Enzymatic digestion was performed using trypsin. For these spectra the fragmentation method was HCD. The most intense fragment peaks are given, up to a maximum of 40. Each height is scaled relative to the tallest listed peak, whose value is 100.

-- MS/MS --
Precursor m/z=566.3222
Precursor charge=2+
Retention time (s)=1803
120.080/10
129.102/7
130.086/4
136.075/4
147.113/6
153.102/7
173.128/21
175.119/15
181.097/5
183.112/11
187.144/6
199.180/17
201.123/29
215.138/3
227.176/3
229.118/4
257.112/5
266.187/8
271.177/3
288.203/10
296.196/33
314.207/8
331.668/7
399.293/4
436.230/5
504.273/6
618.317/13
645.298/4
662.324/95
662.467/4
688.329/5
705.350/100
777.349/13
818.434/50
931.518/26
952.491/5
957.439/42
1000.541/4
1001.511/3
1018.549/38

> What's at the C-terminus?
Arginine, i.e. R.

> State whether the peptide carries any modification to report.
No modification to report.

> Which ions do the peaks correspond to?
175.119 is y1, 288.203 is y2, 504.273 is y4, 618.317 is y5, 705.350 is y6, 818.434 is y7, 931.518 is y8, 1018.549 is y9, 201.123 is b2, 314.207 is b3, 271.177 is y2-NH3, 688.329 is y6-NH3, 1000.541 is y9-H2O, 183.112 is b2-H2O, 296.196 is b3-H2O, 173.128 is a2, 199.180 is LI-CO internal, 227.176 is LI internal

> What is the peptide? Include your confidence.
{"ISLISNSEIR": "confident"}